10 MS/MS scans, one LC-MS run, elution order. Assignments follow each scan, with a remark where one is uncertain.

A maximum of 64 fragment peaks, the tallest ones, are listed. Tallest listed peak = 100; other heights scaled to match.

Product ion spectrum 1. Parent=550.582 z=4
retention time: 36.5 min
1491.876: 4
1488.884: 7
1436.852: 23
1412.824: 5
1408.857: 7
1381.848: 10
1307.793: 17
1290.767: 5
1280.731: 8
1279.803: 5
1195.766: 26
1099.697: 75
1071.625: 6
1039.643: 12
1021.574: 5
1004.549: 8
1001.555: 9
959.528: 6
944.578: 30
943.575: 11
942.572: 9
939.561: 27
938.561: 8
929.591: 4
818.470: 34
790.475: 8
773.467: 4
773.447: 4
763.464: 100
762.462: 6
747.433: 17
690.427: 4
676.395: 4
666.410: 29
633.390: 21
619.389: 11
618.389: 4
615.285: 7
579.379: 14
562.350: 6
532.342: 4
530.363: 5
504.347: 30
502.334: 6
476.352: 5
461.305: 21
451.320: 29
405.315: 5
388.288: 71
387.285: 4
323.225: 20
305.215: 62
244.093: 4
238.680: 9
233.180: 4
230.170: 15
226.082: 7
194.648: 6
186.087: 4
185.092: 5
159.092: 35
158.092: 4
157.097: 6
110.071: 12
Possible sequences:
#1 [TMTpro]-KAENAWK[TMTpro]PSQK[TMTpro] (prob. 0.50)
#2 K[TMTpro]AENAWK[TMTpro]PSQK[TMTpro] (prob. 0.45)
Localization is not certain.
Precursor neutral mass: 2198.299 Da
Fragment ions under the best match: [(157.097, "int PS-CO"), (158.092, "int NA-CO"), (159.092, "Imm-W"), (185.092, "int PS"), (186.087, "int NA"), (226.082, "int EN-H2O"), (244.093, "int EN"), (305.215, "whole tag"), (405.315, "a1"), (451.320, "y1"), (476.352, "a2"), (504.347, "b2"), (530.363, "int K[TMTpro]P"), (562.350, "y2-NH3"), (579.379, "y2"), (619.389, "int WK[TMTpro]"), (633.390, "b3"), (666.410, "y3"), (690.427, "int AWK[TMTpro]"), (747.433, "b4"), (763.464, "y4"), (790.475, "a5"), (818.470, "b5"), (1004.549, "b6"), (1195.766, "y5"), (1381.848, "y6"), (1408.857, "a7"), (1436.852, "b7")]

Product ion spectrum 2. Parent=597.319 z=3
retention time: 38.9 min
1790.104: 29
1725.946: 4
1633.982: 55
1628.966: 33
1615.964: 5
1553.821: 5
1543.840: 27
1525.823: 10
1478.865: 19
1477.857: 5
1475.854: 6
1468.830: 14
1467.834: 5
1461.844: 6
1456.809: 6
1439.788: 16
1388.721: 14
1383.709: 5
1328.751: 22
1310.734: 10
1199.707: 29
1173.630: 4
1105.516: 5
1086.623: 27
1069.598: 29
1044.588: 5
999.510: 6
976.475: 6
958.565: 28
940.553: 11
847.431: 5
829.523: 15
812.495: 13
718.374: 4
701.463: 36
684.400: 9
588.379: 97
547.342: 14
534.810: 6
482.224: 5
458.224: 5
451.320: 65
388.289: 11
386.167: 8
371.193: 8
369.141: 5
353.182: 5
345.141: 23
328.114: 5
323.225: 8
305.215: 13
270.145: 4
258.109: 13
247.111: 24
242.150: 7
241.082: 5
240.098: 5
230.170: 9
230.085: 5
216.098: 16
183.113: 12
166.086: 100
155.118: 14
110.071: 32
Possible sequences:
#1 VM[Oxidation]SQEIQEQLHK[TMTpro] (prob. 0.99)
PTMs: oxidation on M2 and a TMTpro tag on K12
Monoisotopic mass: 1788.9365 Da
Precursor neutral mass: 1788.935 Da
Order not shown by the fragments: V1-M2
Fragment ions: [(110.071, "Imm-H"), (183.113, "b2-CH4SO"), (216.098, "int SQ"), (240.098, "int QE-H2O"), (242.150, "int IQ"), (247.111, "b2"), (258.109, "int QE"), (270.145, "b3-CH4SO"), (305.215, "whole tag"), (345.141, "int SQE"), (353.182, "int QEI-H2O"), (371.193, "int QEI"), (386.167, "int QEQ"), (451.320, "y1"), (458.224, "int SQEI"), (534.810, "y6-H2O++"), (588.379, "y2"), (701.463, "y3"), (812.495, "y4-NH3"), (829.523, "y4"), (940.553, "y5-H2O"), (958.565, "y5"), (1069.598, "y6-NH3"), (1086.623, "y6"), (1199.707, "y7"), (1310.734, "y8-H2O"), (1328.751, "y8"), (1439.788, "y9-NH3"), (1456.809, "y9"), (1525.823, "y10-H2O"), (1543.840, "y10")]

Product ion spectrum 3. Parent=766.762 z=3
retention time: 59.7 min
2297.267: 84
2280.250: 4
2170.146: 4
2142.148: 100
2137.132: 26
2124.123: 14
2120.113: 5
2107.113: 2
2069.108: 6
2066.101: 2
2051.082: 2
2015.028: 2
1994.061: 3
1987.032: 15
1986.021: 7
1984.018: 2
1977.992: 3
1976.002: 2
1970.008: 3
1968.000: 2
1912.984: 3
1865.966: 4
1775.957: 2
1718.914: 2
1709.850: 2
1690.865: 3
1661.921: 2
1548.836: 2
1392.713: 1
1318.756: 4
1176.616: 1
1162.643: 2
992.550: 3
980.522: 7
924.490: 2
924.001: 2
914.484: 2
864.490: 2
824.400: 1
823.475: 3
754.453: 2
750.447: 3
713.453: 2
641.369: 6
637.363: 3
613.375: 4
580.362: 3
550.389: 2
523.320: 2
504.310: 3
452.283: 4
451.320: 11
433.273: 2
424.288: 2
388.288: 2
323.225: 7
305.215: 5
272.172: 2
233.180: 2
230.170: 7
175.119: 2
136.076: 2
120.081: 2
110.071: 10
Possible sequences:
#1 [TMTpro]-FANLNQLGRPSSEEK[TMTpro] (prob. 0.90)
PTMs: a TMTpro tag on the N-terminus and a TMTpro tag on K15
Monoisotopic mass: 2297.2625 Da
From protein: Mitochondrial glutamate carrier 1 (Slc25a22, A0A0G2K5L2)
Precursor neutral mass: 2297.264 Da
Order not shown by the fragments: L7-R9, P10-E13
Fragment ions: [(120.081, "Imm-F"), (305.215, "whole tag"), (424.288, "a1"), (451.320, "y1"), (452.283, "b1"), (523.320, "b2"), (580.362, "y2"), (637.363, "b3"), (750.447, "b4"), (864.490, "b5"), (924.001, "y14++"), (924.490, "b14++"), (980.522, "y6"), (992.550, "b6"), (1176.616, "y8-NH3"), (1318.756, "b9"), (1548.836, "y11"), (1661.921, "y12"), (1718.914, "b13"), (1775.957, "y13")]

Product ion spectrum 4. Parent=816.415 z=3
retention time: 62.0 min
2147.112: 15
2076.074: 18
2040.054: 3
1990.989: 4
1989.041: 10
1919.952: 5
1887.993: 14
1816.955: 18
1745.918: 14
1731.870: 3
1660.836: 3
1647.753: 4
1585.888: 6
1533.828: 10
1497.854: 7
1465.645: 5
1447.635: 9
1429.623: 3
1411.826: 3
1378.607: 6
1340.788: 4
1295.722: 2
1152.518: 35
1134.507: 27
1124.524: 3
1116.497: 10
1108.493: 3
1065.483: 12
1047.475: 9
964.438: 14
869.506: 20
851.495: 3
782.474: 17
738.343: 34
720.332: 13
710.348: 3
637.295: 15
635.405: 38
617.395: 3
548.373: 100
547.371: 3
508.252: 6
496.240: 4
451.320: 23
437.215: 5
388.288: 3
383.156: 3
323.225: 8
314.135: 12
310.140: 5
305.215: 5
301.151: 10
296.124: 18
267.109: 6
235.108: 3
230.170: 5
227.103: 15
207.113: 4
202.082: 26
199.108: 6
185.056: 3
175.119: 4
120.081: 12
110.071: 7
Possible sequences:
#1 HEGLAETPETSPESLSFSPK[TMTpro] (prob. 0.99)
PTMs: a TMTpro tag on K20
Monoisotopic mass: 2446.2188 Da
Precursor neutral mass: 2446.223 Da
Order not shown by the fragments: H1-E2, G3-L4, P8-E9, P12-E13
Fragment ions: [(110.071, "Imm-H"), (120.081, "Imm-F"), (199.108, "int TP"), (207.113, "int SF-CO"), (227.103, "int PE"), (235.108, "int SF"), (267.109, "b2"), (296.124, "int SPE-H2O"), (305.215, "whole tag"), (314.135, "int SPE"), (437.215, "b4"), (451.320, "y1"), (508.252, "b5"), (548.373, "y2"), (617.395, "y3-H2O"), (635.405, "y3"), (637.295, "b6"), (710.348, "a7"), (720.332, "b7-H2O"), (738.343, "b7"), (782.474, "y4"), (851.495, "y5-H2O"), (869.506, "y5"), (964.438, "b9"), (1047.475, "b10-H2O"), (1065.483, "b10"), (1124.524, "a11"), (1134.507, "b11-H2O"), (1152.518, "b11"), (1295.722, "y9"), (1378.607, "b13"), (1447.635, "b14-H2O"), (1465.645, "b14"), (1647.753, "b16-H2O")]

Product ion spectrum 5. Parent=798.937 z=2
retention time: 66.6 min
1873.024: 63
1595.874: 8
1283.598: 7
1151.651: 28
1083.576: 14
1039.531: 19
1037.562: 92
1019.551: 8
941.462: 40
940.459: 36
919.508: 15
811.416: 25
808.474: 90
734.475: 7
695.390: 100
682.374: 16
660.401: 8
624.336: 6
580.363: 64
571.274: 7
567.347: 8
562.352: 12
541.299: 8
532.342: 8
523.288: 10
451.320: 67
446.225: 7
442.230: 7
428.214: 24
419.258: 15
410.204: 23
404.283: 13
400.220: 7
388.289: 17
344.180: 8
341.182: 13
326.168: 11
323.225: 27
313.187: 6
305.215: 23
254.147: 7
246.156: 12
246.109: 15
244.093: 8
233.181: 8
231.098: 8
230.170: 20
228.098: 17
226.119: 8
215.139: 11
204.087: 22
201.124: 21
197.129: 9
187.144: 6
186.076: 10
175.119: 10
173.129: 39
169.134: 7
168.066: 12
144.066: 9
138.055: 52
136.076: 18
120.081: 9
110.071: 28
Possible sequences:
#1 SLSGTLTELDEK[TMTpro] (prob. 0.99)
PTMs: a TMTpro tag on K12
Monoisotopic mass: 1595.8579 Da
Precursor neutral mass: 1595.859 Da
Order not shown by the fragments: S1-L2, S3-T5, L6-E8
Fragment ions: [(173.129, "a2"), (201.124, "b2"), (228.098, "int SGT-H2O"), (246.109, "int SGT"), (305.215, "whole tag"), (344.180, "int LTE"), (428.214, "b5-H2O"), (446.225, "b5"), (451.320, "y1"), (541.299, "b6-H2O"), (562.352, "y2-H2O"), (580.363, "y2"), (695.390, "y3"), (808.474, "y4"), (919.508, "y5-H2O"), (1151.651, "y7")]

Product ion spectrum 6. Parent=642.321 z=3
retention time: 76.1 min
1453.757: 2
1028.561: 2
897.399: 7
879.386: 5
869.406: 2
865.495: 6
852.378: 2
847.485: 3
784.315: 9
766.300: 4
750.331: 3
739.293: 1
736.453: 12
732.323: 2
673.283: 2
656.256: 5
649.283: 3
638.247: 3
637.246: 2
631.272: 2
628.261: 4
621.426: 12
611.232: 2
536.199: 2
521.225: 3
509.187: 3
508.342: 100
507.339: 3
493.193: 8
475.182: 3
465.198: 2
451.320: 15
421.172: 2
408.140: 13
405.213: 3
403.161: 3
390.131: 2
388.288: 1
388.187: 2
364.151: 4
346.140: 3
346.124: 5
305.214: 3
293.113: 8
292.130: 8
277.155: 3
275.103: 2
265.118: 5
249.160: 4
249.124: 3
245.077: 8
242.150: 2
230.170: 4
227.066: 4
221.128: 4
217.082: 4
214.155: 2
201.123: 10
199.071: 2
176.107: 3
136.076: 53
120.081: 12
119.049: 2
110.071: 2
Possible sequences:
#1 FTDEYQLYEDIGK[TMTpro] (prob. 0.99)
PTMs: a TMTpro tag on K13
Monoisotopic mass: 1923.9427 Da
From protein: Calcium/calmodulin-dependent protein kinase type II subunit beta (Camk2b, P08413)
Precursor neutral mass: 1923.941 Da
Order not shown by the fragments: F1-T2
Fragment ions: [(120.081, "Imm-F"), (136.076, "Imm-Y"), (199.071, "int TD-H2O"), (214.155, "int QL-CO"), (217.082, "int TD"), (221.128, "a2"), (227.066, "int DE-H2O"), (242.150, "int QL"), (245.077, "int DE"), (249.124, "b2"), (249.160, "int LY-CO"), (265.118, "int EY-CO"), (275.103, "int EY-H2O"), (277.155, "int LY"), (292.130, "int YQ"), (293.113, "int EY"), (305.214, "whole tag"), (346.124, "int TDE"), (346.140, "b3-H2O"), (364.151, "b3"), (390.131, "int DEY-H2O"), (403.161, "int EYQ-H2O"), (405.213, "int YQL"), (408.140, "int DEY"), (421.172, "int EYQ"), (451.320, "y1"), (465.198, "a4"), (475.182, "b4-H2O"), (493.193, "b4"), (508.342, "y2"), (509.187, "int TDEY"), (521.225, "int LYED"), (536.199, "int DEYQ"), (621.426, "y3"), (628.261, "a5"), (638.247, "b5-H2O"), (656.256, "b5"), (736.453, "y4"), (766.300, "b6-H2O"), (784.315, "b6"), (847.485, "y5-H2O"), (865.495, "y5"), (869.406, "a7"), (879.386, "b7-H2O"), (897.399, "b7"), (1028.561, "y6")]

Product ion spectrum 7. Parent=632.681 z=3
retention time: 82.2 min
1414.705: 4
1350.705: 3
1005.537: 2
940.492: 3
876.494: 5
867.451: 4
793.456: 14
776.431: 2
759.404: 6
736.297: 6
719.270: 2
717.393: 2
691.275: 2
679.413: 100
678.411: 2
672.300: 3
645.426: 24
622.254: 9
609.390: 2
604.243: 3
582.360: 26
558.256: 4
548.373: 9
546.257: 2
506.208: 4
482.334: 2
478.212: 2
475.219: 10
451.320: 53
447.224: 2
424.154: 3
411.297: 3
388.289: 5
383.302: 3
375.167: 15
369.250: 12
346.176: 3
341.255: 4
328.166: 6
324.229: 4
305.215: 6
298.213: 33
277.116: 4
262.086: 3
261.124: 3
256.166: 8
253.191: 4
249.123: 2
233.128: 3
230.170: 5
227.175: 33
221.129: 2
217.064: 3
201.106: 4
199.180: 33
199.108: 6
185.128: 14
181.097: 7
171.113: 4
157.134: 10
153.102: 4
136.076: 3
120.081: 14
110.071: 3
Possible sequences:
#1 ILALAPTFEM[Oxidation]NPMK[TMTpro] (prob. 0.95)
PTMs: oxidation on M10 and a TMTpro tag on K14
Monoisotopic mass: 1895.0221 Da
From protein: Contactin-1 (Cntn1, Q63198)
Precursor neutral mass: 1895.021 Da
Order not shown by the fragments: P6-E9
Fragment ions: [(120.081, "Imm-F"), (157.134, "int LA-CO"), (171.113, "int PT-CO"), (181.097, "int PT-H2O"), (185.128, "int LA"), (199.108, "int PT"), (199.180, "a2"), (221.129, "int TF-CO"), (227.175, "b2"), (249.123, "int TF"), (256.166, "int ALA"), (262.086, "int M[Oxidation]N"), (277.116, "int FE"), (298.213, "b3"), (305.215, "whole tag"), (328.166, "int PTF-H2O"), (346.176, "int PTF"), (369.250, "int LALA"), (383.302, "a4"), (411.297, "b4"), (424.154, "int FEM[Oxidation]"), (451.320, "y1"), (475.219, "int PTFE"), (482.334, "b5"), (582.360, "y2"), (622.254, "int PTFEM[Oxidation]"), (679.413, "y3"), (736.297, "int PTFEM[Oxidation]N"), (776.431, "y4-NH3"), (793.456, "y4"), (876.494, "y5-CH4SO"), (940.492, "y5"), (1005.537, "y6-CH4SO"), (1350.705, "y9-CH4SO"), (1414.705, "y9")]

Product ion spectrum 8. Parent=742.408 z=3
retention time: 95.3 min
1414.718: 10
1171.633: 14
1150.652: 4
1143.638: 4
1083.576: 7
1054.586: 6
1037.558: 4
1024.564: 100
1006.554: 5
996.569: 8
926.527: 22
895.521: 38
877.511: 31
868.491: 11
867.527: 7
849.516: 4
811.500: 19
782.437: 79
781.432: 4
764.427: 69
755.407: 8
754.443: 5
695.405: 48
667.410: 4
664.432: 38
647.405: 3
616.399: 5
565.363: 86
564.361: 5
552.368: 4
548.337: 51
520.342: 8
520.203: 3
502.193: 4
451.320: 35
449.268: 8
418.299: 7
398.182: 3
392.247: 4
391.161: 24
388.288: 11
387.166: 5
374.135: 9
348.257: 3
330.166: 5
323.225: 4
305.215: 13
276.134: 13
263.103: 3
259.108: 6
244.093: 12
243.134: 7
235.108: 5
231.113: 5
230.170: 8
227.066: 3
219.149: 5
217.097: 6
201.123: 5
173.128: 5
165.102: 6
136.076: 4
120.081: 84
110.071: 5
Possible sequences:
#1 [TMTpro]-SGVFSLEFQDFVNK[TMTpro] (prob. 0.99)
PTMs: a TMTpro tag on the N-terminus and a TMTpro tag on K14
Monoisotopic mass: 2224.2025 Da
From protein: Dual specificity mitogen-activated protein kinase kinase 1 (Map2k1, Q01986)
Precursor neutral mass: 2224.202 Da
Order not shown by the fragments: none
Fragment ions: [(120.081, "Imm-F"), (173.128, "int SL-CO"), (201.123, "int SL"), (217.097, "int FS-H2O"), (235.108, "int FS"), (243.134, "int LE"), (244.093, "int QD"), (263.103, "int DF"), (276.134, "int FQ"), (305.215, "whole tag"), (330.166, "int SLE"), (391.161, "int FQD"), (392.247, "b1"), (449.268, "b2"), (451.320, "y1"), (520.203, "int EFQD"), (520.342, "a3"), (548.337, "b3"), (565.363, "y2"), (647.405, "y3-NH3"), (664.432, "y3"), (667.410, "a4"), (695.405, "b4"), (754.443, "a5"), (764.427, "b5-H2O"), (782.437, "b5"), (811.500, "y4"), (867.527, "a6"), (877.511, "b6-H2O"), (895.521, "b6"), (926.527, "y5"), (996.569, "a7"), (1006.554, "b7-H2O"), (1024.564, "b7"), (1037.558, "y6-NH3"), (1054.586, "y6"), (1143.638, "a8"), (1171.633, "b8"), (1414.718, "b10")]

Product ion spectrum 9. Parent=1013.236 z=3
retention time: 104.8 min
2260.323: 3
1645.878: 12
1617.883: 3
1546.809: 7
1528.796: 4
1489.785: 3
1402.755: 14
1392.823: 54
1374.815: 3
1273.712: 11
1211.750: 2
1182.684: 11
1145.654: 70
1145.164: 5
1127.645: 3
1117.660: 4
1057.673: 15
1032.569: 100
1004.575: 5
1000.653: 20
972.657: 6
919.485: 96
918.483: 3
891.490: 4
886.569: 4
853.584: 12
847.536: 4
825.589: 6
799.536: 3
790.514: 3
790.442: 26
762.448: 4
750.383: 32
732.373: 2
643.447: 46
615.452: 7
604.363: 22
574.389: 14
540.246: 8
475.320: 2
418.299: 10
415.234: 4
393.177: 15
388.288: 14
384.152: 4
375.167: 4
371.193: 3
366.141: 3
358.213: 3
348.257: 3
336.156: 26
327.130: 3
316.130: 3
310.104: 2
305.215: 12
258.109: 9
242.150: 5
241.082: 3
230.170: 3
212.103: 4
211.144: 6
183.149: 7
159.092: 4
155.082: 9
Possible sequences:
#1 [TMTpro]-IGEWELIQESGVPLK[TMTpro]PLFGPGY (prob. 0.99)
PTMs: a TMTpro tag on the N-terminus and a TMTpro tag on K15
Monoisotopic mass: 3036.6821 Da
From protein: Ubiquitin carboxyl-terminal hydrolase (Usp5, A6ILL7)
Precursor neutral mass: 3036.686 Da
Order not shown by the fragments: P13-L14, P16-L17, P20-Y22
Fragment ions: [(155.082, "int GP"), (159.092, "Imm-W"), (183.149, "int PL-CO"), (211.144, "int PL"), (212.103, "int GPG"), (242.150, "int IQ"), (258.109, "int QE"), (305.215, "whole tag"), (316.130, "int EW"), (336.156, "y3"), (358.213, "int PLF"), (371.193, "int IQE"), (375.167, "y4-H2O"), (393.177, "y4"), (415.234, "int PLFG"), (418.299, "b1"), (475.320, "b2"), (540.246, "y5"), (604.363, "b3"), (643.447, "int PLK[TMTpro]"), (750.383, "y7"), (762.448, "a4"), (790.442, "b4"), (790.514, "int K[TMTpro]PLF"), (853.584, "int PLK[TMTpro]PL"), (891.490, "a5"), (919.485, "b5"), (1000.653, "int PLK[TMTpro]PLF"), (1004.575, "a6"), (1032.569, "b6"), (1117.660, "a7"), (1127.645, "b7-H2O"), (1145.654, "b7"), (1182.684, "y8"), (1273.712, "b8"), (1392.823, "y10"), (1402.755, "b9"), (1489.785, "b10"), (1528.796, "b11-H2O"), (1546.809, "b11"), (1617.883, "a12"), (1645.878, "b12")]

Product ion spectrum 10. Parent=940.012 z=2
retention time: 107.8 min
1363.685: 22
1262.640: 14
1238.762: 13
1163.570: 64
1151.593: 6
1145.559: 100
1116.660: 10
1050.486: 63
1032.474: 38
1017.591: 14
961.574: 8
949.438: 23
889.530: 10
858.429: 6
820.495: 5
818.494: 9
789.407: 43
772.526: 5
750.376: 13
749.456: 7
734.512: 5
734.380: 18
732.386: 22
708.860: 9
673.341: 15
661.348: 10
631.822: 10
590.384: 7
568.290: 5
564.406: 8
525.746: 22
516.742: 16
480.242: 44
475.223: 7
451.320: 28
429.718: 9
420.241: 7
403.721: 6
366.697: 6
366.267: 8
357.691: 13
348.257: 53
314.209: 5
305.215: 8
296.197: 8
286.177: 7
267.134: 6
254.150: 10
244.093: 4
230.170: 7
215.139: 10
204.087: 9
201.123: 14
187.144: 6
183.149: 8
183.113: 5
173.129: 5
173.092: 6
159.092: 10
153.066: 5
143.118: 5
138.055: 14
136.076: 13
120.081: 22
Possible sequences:
#1 [TMTpro]-DGPSAGC[Carbamidomethyl]TIVTALLSL (prob. 0.99)
PTMs: a TMTpro tag on the N-terminus and carbamidomethylation on C7
Monoisotopic mass: 1878.0093 Da
From protein: Lon protease homolog, mitochondrial (Lonp1, Q924S5)
Precursor neutral mass: 1878.009 Da
Order not shown by the fragments: G2-S4, A12-L16
Fragment ions: [(173.092, "int TA"), (187.144, "int TI-CO"), (201.123, "y2-H2O"), (215.139, "int TI"), (286.177, "int TAL"), (305.215, "whole tag"), (314.209, "y3-H2O"), (420.241, "b1"), (661.348, "b4"), (732.386, "b5"), (789.407, "b6"), (949.438, "b7"), (1032.474, "b8-H2O"), (1050.486, "b8"), (1145.559, "b9-H2O"), (1163.570, "b9"), (1262.640, "b10"), (1363.685, "b11")]

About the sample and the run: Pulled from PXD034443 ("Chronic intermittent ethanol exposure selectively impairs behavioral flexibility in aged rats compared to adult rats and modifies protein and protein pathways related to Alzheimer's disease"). Species of origin: Rattus norvegicus. Experimental condition: material: hippocampus; time: young adult (8 weeks old at start); tmt mix: ethanol gavage and water gavage rats; fraction: 11. Digestion of the proteins employed trypsin. MS used: Q Exactive HF.